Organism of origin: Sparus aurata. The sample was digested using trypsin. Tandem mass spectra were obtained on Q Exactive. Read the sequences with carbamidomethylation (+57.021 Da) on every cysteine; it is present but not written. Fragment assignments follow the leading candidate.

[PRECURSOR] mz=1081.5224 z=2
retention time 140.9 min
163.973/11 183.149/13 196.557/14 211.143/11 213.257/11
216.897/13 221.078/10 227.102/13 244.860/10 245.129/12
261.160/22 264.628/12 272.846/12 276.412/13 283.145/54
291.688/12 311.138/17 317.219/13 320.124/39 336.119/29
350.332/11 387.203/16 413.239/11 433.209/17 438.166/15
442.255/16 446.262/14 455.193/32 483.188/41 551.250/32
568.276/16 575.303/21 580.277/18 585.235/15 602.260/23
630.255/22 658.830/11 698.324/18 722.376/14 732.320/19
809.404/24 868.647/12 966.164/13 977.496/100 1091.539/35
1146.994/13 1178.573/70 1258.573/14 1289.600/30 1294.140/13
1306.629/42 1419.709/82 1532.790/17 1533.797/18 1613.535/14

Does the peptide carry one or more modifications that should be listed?
No modification to report.

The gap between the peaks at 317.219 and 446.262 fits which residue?
The gap is 129.043, which matches glutamate (E), residue mass 129.043.

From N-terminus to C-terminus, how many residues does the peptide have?
It has 19 residues.

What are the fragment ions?
y3: 317.22
y4: 446.26
y5: 575.30
y6: 722.38
y7: 809.40
y9: 977.50
y10: 1091.54
y11: 1178.57
y12: 1306.63
y13: 1419.71
y14: 1532.79
b2: 311.14
b4: 483.19
b5: 630.26
y12-17: 1289.60
a2: 283.15
a4: 455.19
a5: 602.26
internal FI: 261.16
internal GDF: 320.12
internal YGD: 336.12
internal GDFI: 433.21
y14 iso1: 1533.80

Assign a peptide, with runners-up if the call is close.
FYGDFILQSNPASFEEAVK [0.99]

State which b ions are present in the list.
b2, b4 and b5.